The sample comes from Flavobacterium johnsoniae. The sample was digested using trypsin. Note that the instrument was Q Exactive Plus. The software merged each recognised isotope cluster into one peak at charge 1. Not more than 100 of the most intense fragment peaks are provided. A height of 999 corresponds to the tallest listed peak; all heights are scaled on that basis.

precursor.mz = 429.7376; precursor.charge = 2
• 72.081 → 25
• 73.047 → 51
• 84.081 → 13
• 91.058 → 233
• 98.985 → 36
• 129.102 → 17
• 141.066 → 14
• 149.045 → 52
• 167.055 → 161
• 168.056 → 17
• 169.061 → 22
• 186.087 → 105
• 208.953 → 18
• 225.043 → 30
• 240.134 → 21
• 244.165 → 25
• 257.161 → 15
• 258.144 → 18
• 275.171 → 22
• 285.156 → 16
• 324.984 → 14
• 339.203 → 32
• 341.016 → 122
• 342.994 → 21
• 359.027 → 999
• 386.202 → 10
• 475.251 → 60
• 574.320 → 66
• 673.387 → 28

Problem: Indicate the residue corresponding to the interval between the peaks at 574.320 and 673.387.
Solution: gap=99.067; residue=valine (V); residue mass=99.068

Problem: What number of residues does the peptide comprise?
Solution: 8 residues in total.

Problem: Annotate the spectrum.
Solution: 275.171 = y2, 475.251 = y4, 574.320 = y5, 673.387 = y6, 186.087 = b2, 285.156 = b3, 129.102 = y1-H2O, 258.144 = y2-NH3, 386.202 = y3-H2O, 169.061 = b2-NH3, 257.161 = a3, 72.081 = imm(V), 84.081 = imm(K-NH3)

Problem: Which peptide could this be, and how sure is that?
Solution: ANVVAEQK 99%

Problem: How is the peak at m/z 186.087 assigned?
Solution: Ion: b2. m/z: 186.087. Corresponds to the first 2 residues (AN), charge 1+.